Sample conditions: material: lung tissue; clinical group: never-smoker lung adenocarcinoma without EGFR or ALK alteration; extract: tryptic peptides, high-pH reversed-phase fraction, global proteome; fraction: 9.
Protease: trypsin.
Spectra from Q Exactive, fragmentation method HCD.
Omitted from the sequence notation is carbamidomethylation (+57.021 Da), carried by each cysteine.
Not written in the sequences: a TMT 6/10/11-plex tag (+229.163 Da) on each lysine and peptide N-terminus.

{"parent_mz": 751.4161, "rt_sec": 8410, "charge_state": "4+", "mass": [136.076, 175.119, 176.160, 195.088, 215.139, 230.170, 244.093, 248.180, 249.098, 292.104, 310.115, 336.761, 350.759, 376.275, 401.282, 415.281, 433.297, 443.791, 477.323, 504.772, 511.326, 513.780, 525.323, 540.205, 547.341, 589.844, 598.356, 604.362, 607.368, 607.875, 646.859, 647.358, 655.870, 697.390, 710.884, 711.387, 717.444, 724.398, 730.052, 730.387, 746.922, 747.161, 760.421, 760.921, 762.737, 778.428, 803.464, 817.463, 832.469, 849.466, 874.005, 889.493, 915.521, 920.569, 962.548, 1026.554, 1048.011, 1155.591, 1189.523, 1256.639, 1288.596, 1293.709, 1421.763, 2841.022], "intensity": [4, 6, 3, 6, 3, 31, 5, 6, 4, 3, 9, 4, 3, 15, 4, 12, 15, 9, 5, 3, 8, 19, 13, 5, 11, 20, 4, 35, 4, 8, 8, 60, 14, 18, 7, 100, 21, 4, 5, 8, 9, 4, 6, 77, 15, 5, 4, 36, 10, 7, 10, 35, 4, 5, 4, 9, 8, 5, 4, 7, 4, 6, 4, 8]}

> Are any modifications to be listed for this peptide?
No modifications to list.

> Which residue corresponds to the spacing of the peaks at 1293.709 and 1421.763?
Here the gap is 128.054, a match for glutamine (Q) with its residue mass of 128.059.

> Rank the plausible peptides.
KIEGYEDQVLITEHGDLGNGK (0.99)

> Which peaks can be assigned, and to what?
376.275: y1 | 433.297: y2 | 547.341: y3 | 604.362: y4 | 717.444: y5 | 832.469: y6 | 889.493: y7 | 1026.554: y8 | 513.780: y8++ | 1155.591: y9 | 1256.639: y10 | 350.759: b2++ | 415.281: b3++ | 443.791: b4++ | 525.323: b5++ | 589.844: b6++ | 1293.709: b7 | 647.358: b7++ | 1421.763: b8 | 711.387: b8++ | 760.921: b9++ | 817.463: b10++ | 874.005: b11++ | 724.398: b15+++ | 762.737: b16+++ | 504.772: y8-H2O++ | 915.521: b12-H2O++ | 747.161: parent-NH3++++ | 195.088: internal HG | 215.139: internal IT | 244.093: internal DQ | 310.115: internal HGD | 136.076: imm(Y) | 230.170: cleaved tag

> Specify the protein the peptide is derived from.
F-actin-capping protein subunit alpha-2 (CAPZA2, P47755), residues 66 to 86.

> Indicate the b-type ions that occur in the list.
b2, b3, b4, b5, b6, b7, b8, b9, b10, b11, b15 and b16.

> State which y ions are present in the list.
y1, y2, y3, y4, y5, y6, y7, y8, y9 and y10.